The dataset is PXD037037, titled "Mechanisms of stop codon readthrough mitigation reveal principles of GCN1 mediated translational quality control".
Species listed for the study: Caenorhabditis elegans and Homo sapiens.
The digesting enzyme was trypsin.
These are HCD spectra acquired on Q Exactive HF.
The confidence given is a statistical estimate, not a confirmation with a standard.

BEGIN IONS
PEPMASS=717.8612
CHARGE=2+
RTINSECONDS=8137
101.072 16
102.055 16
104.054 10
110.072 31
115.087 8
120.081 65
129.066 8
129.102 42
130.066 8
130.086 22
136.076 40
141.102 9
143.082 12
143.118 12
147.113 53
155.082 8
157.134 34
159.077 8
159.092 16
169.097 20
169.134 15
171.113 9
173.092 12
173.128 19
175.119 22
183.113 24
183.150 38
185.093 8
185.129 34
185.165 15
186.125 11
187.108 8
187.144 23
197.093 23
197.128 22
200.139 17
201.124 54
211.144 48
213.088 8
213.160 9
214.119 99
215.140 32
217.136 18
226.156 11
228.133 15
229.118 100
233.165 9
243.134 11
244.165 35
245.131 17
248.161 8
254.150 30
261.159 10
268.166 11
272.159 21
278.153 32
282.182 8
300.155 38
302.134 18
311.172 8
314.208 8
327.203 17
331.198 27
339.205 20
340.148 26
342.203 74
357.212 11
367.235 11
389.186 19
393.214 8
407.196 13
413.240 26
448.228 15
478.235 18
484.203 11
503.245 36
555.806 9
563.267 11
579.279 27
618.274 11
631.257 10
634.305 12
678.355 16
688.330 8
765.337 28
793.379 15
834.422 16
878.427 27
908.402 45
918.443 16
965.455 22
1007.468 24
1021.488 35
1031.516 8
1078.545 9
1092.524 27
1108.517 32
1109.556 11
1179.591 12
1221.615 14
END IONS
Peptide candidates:
#1 VNLTELFDGDSPK: confident, 99%
Modifications: none; Formula: C63H99N15O23; Monoisotopic mass: 1433.7038 Da; Error: +2.8 ppm; Explained intensity: 27%; Cleavages seen: 10 of 12; Source protein: tRNA (32-2'-O)-methyltransferase regulator THADA (CELE_Y92H12A.5, W6RTG0); Residues: 20-32; Neutral mass: 1433.708 Da; Order taken from the database: V1-N2, G9-D10
Labelled peaks: 214.119 = b2; 120.081 = immonium F; 147.113 = y1; 129.102 = y1-H2O; 503.245 = y5; 244.165 = y2; 1108.517 = y10; 765.337 = y7; 331.198 = y3; 878.427 = y8; 1007.468 = y9; 197.093 = b2-NH3; 130.086 = y1-NH3; 327.203 = b3; 102.055 = immonium E; 186.125 = a2; 226.156 = y2-H2O; 618.274 = y6
Probable co-eluting peptide: LDLAIDDVTAEMK/2 at m/z 717.37, with 229.118 = b2; 278.153 = y2; 342.203 = b3; 407.196 = y3; 413.240 = b4; 478.235 = y4; 579.279 = y5; 793.379 = y7; 908.402 = y8; 1021.488 = y9; 1092.524 = y10